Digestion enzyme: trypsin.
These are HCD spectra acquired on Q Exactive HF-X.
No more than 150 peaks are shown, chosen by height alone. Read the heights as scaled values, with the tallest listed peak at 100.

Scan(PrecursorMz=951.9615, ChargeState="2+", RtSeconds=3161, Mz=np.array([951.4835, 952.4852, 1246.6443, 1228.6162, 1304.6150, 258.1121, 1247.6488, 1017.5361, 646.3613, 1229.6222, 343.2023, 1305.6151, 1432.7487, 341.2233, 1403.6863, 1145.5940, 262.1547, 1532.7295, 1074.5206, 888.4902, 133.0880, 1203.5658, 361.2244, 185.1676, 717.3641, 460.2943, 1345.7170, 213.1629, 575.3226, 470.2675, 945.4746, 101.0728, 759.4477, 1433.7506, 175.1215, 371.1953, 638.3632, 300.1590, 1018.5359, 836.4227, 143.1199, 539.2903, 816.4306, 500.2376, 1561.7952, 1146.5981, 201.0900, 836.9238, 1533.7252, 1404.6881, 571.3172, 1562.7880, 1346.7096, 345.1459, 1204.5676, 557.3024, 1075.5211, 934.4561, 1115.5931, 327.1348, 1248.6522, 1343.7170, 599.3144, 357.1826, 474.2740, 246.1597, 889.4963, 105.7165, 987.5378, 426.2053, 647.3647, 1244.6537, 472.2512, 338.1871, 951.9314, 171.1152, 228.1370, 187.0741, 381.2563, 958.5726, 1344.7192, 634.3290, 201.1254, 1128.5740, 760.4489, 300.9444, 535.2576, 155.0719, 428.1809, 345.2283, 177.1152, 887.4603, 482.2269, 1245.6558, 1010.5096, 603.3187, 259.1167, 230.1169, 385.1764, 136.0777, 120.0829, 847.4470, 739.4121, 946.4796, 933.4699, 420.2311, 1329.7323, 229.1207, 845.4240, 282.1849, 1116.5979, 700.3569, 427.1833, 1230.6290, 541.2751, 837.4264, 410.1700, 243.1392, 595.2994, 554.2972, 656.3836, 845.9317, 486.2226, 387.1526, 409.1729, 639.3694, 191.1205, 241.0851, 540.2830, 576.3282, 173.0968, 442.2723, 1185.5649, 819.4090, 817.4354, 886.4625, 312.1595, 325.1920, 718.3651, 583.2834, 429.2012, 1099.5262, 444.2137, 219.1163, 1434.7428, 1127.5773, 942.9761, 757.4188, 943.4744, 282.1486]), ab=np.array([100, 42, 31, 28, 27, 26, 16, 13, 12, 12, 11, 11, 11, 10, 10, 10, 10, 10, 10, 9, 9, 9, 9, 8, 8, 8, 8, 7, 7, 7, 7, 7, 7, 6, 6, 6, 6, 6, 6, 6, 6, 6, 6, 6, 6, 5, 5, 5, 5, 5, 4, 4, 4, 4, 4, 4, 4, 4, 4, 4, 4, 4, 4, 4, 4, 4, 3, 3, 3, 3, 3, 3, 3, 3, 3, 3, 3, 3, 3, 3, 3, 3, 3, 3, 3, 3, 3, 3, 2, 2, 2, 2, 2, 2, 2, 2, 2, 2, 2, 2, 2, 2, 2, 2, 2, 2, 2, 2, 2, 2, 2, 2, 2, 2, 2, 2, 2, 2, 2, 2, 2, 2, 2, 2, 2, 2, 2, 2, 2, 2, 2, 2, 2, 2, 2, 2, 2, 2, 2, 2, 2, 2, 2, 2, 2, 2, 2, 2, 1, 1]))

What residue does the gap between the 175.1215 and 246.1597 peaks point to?
That is a gap of 71.0382, so it matches alanine (A) (residue mass 71.0371).

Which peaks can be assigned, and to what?
175.1215 is y1, 246.1597 is y2, 345.2283 is y3, 474.2740 is y4, 603.3187 is y5, 717.3641 is y6, 816.4306 is y7, 945.4746 is y8, 1074.5206 is y9, 1203.5658 is y10, 1304.6150 is y11, 1403.6863 is y12, 1532.7295 is y13, 201.0900 is b2, 258.1121 is b3, 371.1953 is b4, 500.2376 is b5, 599.3144 is b6, 700.3569 is b7, 1185.5649 is y10-H2O, 482.2269 is b5-H2O, 173.0968 is a2, 230.1169 is a3, 343.2023 is a4, 571.3172 is a6, 282.1486 is int. EGI-H2O, 300.1590 is int. EGI, 429.2012 is int. EGIE, 259.1167 is b3 M+1, 718.3651 is y6 M+1, 817.4354 is y7 M+1, 946.4796 is y8 M+1, 1075.5211 is y9 M+1, 1204.5676 is y10 M+1, 1305.6151 is y11 M+1, 1404.6881 is y12 M+1, 1533.7252 is y13 M+1

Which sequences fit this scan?
AEGIEVTEEEVNEEVAR - very high, 99%
Likely interfering peptide: LVQESVTQEEIADVVSR, 2+, precursor 951.51. Ions: 213.1629 is b2, 262.1547 is y2, 341.2233 is b3, 361.2244 is y3, 460.2943 is y4, 470.2675 is b4, 557.3024 is b5, 575.3226 is y5, 646.3613 is y6, 757.4188 is b7, 759.4477 is y7, 888.4902 is y8, 1017.5361 is y9, 1145.5940 is y10, 1246.6443 is y11, 1345.7170 is y12, 1432.7487 is y13, 1561.7952 is y14